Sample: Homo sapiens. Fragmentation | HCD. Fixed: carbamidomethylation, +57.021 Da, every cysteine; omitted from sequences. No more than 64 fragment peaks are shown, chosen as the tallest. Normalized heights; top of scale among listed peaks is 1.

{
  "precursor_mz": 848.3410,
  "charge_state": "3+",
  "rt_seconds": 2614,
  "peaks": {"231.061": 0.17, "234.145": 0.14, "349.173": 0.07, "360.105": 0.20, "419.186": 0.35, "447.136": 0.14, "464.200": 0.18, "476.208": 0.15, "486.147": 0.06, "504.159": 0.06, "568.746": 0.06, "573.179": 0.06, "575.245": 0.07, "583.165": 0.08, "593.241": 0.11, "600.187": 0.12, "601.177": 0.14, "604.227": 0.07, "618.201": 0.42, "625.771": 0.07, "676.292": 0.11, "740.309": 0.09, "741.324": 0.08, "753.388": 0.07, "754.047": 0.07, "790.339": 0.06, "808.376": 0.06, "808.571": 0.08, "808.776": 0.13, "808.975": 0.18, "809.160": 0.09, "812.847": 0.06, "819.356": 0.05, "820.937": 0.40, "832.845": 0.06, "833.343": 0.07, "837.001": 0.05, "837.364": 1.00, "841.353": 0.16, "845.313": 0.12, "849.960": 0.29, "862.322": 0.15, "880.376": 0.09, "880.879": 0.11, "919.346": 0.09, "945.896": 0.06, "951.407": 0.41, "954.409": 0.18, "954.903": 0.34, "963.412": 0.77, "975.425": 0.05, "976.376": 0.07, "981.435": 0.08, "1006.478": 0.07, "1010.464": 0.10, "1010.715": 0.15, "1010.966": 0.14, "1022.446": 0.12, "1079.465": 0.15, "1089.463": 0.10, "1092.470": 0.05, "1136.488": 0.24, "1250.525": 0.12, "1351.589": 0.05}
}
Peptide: DDESGNPFGGSETNGGANPFEDDSK
Match probability: 0.99
Precursor mass error: +0.3 ppm
Intensity explained: 71%
Bond coverage: 19 of 24
From protein: Protein kinase C and casein kinase substrate in neurons protein 1 (PACSIN1, Q9BY11)
Residues: 362-386
Observed mass: 2542.001 Da
Residues the ladder does not order: P7-F8, G10-E12, S24-K25
Annotated peaks:
* 231.061 = b2
* 234.145 = y2
* 349.173 = y3
* 360.105 = b3
* 419.186 = y7++
* 447.136 = b4
* 464.200 = y4
* 476.208 = y8++
* 486.147 = b5-H2O
* 504.159 = b5
* 568.746 = y11++
* 575.245 = PFGGSE internal
* 593.241 = y5
* 600.187 = b6-H2O
* 601.177 = b6-NH3
* 604.227 = PFEDD internal
* 618.201 = b6
* 625.771 = y12++
* 676.292 = y13++
* 740.309 = y6
* 812.847 = y16++
* 819.356 = y7-H2O
* 832.845 = y17-NH3++
* 833.343 = y17-NH3++ isotope
* 837.364 = y7
* 841.353 = y17++
* 862.322 = b8
* 919.346 = b9
* 951.407 = y8
* 954.409 = y19-H2O++
* 954.903 = y19-NH3++
* 963.412 = y19++
* 1022.446 = y9
* 1079.465 = y10
* 1092.470 = y22++
* 1136.488 = y11
* 1250.525 = y12
* 1351.589 = y13